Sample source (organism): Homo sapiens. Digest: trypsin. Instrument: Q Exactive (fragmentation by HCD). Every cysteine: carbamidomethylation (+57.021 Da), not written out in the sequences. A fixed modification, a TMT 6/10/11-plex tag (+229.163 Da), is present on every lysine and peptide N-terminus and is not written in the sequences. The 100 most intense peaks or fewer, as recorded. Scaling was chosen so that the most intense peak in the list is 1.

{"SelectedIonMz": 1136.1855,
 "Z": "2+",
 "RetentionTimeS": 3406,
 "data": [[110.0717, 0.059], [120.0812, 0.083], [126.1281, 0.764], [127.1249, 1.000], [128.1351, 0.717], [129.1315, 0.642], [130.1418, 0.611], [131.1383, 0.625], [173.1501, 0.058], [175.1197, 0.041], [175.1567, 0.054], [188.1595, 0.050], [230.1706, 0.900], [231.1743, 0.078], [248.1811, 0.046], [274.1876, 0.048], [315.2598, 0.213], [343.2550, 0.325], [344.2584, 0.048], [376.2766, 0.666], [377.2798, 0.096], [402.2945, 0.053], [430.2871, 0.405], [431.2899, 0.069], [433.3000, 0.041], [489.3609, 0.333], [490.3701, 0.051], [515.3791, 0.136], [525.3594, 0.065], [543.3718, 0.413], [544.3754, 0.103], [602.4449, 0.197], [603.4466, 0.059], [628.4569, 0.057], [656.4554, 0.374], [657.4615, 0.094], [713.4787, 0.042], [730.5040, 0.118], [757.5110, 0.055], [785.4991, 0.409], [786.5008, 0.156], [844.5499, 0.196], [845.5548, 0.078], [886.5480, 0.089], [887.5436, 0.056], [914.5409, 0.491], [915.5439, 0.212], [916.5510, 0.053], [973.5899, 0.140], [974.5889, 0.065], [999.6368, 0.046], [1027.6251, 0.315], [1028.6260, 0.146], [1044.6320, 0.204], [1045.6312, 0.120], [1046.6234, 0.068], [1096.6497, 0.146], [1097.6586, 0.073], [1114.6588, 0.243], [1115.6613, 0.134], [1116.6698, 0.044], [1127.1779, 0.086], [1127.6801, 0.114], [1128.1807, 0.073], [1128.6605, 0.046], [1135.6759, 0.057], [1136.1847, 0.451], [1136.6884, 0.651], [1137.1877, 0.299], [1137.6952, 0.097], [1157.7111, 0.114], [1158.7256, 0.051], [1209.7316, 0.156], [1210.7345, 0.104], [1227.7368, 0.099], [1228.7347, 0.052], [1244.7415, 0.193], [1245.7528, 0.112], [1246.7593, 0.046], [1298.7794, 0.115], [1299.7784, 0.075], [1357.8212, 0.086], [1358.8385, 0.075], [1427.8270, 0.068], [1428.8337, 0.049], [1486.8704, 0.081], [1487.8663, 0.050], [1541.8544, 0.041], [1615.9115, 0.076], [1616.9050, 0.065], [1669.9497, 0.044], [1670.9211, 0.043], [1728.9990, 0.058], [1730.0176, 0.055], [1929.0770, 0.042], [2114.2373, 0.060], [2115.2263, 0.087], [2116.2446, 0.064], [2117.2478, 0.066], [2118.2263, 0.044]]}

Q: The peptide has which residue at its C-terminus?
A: Lysine, K.

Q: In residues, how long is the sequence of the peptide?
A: The peptide is 16 residues long.

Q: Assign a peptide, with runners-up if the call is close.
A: LSLLEELSLAENQLLK 99%

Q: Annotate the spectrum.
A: 127.1249 (reporter ion), 230.1706 (intact tag), 126.1281 (reporter ion), 128.1351 (reporter ion), 376.2766 (y1), 1136.6884 (precursor++ 13C), 129.1315 (reporter ion), 131.1383 (reporter ion), 130.1418 (reporter ion), 914.5409 (b6), 1136.1847 (precursor++), 543.3718 (b3), 785.4991 (b5), 430.2871 (b2), 656.4554 (b4), 489.3609 (y2), 343.2550 (b1), 1027.6251 (b7), 1137.1877 (precursor++ 13C2), 1114.6588 (b8), 315.2598 (a1), 915.5439 (b6 13C), 1044.6320 (y7), 602.4449 (y3), 844.5499 (y5), 1244.7415 (y9), 1209.7316 (b9-H2O), 786.5008 (b5 13C), 1096.6497 (b8-H2O), 1028.6260 (b7 13C), 973.5899 (y6), 515.3791 (a3), 1115.6613 (b8 13C), 1045.6312 (y7 13C), 730.5040 (y4), 1298.7794 (b10), 1157.7111 (y8), 1127.6801 (precursor-H2O++ 13C), 1245.7528 (y9 13C), 1210.7345 (b9-H2O 13C), 544.3754 (b3 13C), 1227.7368 (b9), 1137.6952 (precursor++ 13C3), 377.2798 (y1 13C), 657.4615 (b4 13C), 886.5480 (a6), 1127.1779 (precursor-H2O++), 1357.8212 (y10), 1486.8704 (y11), 231.1743 (intact tag 13C), 845.5548 (y5 13C), 1615.9115 (y12), 1299.7784 (b10 13C), 1128.1807 (precursor-H2O++ 13C2), 1097.6586 (b8-H2O 13C), 431.2899 (b2 13C), 1427.8270 (b11), 974.5889 (y6 13C), 525.3594 (b3-H2O), 1616.9050 (y12 13C), 603.4466 (y3 13C), 1728.9990 (y13), 628.4569 (a4), 887.5436 (a6 13C), 402.2945 (a2), 916.5510 (b6 13C2), 1228.7347 (b9 13C), 1487.8663 (y11 13C), 1428.8337 (b11 13C), 344.2584 (b1 13C), 1246.7593 (y9 13C2), 999.6368 (a7), 1116.6698 (b8 13C2), 713.4787 (y4-NH3), 1541.8544 (b12)

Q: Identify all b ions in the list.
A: b1, b2, b3, b4, b5, b6, b7, b8, b9, b10, b11 and b12.

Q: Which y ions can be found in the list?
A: y1, y2, y3, y4, y5, y6, y7, y8, y9, y10, y11, y12 and y13.

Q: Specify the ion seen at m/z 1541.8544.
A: What appears at m/z 1541.8544 is b12, namely the first 12 residues (LSLLEELSLAEN), charge 1+.